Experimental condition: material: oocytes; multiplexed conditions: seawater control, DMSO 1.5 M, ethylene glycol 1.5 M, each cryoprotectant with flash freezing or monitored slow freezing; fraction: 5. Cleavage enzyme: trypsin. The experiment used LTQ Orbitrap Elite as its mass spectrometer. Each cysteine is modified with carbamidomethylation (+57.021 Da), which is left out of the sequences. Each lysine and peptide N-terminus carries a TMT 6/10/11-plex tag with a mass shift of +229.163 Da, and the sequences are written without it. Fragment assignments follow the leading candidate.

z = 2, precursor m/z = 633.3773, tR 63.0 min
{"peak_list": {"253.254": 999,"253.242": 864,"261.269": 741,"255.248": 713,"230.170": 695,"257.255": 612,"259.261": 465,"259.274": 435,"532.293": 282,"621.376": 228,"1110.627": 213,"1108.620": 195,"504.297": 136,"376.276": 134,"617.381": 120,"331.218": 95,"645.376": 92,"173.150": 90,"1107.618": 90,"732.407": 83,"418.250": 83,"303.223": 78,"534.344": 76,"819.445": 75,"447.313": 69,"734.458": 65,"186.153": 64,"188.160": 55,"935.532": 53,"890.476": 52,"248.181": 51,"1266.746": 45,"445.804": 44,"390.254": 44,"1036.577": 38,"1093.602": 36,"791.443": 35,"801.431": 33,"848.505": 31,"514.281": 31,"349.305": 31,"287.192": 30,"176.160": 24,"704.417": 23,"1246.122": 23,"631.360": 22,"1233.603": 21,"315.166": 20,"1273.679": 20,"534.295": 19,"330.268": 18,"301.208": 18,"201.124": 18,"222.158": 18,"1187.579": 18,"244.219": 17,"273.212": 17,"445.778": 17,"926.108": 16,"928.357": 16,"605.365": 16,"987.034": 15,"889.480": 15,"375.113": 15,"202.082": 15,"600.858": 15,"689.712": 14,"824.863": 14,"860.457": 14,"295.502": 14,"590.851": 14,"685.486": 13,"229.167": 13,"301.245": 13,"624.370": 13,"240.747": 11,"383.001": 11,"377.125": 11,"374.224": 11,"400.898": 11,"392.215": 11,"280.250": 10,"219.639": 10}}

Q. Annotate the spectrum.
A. y1 +K (376.276); y2 +A (447.313); y3 +S (534.344); y4 +S (621.376); y5 +I (734.458); y6 +N (848.505); y7 +S (935.532); b1 +T (331.218); b2 +S (418.250); b3 +N (532.293); b4 +I (645.376); b5 +S (732.407); b6 +S (819.445); b7 +A (890.476); b3-H2O (514.281); b6-H2O (801.431); a1 (303.223); a2 (390.254); a3 (504.297); a4 (617.381); a5 (704.417); a6 (791.443); precursor-H2O++ (624.370); tag ion (230.170)

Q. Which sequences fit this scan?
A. TSNISSAK 99%

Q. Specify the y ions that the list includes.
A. y1, y2, y3, y4, y5, y6 and y7.

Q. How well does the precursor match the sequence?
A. The theoretical m/z is 633.3769, which gives an error of +0.6 ppm.